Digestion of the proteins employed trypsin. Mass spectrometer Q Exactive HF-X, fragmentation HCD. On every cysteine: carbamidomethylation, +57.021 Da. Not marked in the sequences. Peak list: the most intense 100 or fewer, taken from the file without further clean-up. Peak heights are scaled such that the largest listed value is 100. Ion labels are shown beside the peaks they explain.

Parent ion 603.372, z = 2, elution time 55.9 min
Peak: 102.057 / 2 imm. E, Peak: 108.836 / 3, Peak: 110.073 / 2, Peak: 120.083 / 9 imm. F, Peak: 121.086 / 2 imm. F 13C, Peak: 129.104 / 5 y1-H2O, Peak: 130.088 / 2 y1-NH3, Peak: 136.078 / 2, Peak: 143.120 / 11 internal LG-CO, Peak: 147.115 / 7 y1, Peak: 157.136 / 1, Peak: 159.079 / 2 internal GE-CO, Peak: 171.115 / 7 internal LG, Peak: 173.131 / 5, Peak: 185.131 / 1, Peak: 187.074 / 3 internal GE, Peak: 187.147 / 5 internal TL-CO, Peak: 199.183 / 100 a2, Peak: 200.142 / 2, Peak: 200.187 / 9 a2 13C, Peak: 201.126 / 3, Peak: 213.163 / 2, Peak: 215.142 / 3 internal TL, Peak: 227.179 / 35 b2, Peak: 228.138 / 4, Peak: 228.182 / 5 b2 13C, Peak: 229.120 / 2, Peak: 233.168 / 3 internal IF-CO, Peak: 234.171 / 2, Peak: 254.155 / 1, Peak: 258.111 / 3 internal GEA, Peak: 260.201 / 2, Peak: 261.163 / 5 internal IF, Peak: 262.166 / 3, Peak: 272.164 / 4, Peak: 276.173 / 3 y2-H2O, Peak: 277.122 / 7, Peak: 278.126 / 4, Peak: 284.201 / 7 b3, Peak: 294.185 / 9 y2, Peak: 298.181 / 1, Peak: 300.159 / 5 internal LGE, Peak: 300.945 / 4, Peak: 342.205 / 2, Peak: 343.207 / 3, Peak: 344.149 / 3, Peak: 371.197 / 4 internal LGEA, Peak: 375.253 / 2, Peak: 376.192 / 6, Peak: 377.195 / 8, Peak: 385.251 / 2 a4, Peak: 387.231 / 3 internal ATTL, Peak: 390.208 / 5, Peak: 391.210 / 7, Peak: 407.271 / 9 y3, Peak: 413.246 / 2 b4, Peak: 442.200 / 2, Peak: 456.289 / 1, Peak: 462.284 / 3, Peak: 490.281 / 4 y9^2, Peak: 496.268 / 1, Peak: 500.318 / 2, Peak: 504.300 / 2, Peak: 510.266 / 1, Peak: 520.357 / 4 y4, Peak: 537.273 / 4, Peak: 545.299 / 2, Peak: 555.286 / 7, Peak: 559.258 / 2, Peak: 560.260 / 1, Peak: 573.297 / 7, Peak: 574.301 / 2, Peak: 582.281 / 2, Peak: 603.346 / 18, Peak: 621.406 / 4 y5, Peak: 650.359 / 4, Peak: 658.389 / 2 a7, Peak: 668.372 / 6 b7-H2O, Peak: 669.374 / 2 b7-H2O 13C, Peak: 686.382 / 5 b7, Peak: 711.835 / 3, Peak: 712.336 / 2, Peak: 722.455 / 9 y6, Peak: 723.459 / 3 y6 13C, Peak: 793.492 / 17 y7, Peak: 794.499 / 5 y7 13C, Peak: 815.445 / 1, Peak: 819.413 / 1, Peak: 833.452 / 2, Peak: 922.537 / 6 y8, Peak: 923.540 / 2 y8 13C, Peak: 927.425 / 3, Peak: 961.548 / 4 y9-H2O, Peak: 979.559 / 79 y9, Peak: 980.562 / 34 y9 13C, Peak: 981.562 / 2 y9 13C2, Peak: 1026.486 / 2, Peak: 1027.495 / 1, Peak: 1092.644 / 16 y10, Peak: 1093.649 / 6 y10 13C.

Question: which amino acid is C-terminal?
K (lysine).

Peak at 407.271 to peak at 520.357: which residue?
The difference is 113.086, which corresponds to leucine or isoleucine (L/I), residue mass 113.084.

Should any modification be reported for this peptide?
No, there is none to report.

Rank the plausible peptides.
ILGEATTLIFK
Estimated probability: 99%

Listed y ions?
y1, y2, y3, y4, y5, y6, y7, y8, y9 and y10.